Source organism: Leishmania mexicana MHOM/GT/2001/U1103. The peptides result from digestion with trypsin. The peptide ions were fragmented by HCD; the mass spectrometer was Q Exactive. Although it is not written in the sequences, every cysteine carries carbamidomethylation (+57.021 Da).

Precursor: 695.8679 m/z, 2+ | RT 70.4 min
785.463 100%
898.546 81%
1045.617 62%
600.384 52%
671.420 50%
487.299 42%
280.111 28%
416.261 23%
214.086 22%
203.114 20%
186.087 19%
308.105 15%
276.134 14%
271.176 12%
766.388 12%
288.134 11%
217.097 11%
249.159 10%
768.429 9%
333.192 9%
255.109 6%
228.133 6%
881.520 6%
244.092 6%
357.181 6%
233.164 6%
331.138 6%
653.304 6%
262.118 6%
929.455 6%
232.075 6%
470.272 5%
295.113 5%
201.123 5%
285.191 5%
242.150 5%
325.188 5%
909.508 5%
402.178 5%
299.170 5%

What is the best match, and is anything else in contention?
GGACFLNALAGAIR (very high)

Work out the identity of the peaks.
b3 (186.087); internal LN (228.133); internal AC (232.075); internal LAG (242.150); y2-17 (271.176); internal CF-28 (280.111); internal LNA (299.170); internal CF (308.105); y4 (416.261); y5-17 (470.272); y5 (487.299); y6 (600.384); y7 (671.420); y8 (785.463); y9-17 (881.520); y9 (898.546); y10 (1045.617)

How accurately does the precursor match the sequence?
Theory gives m/z 695.8666; the error is then +1.8 ppm.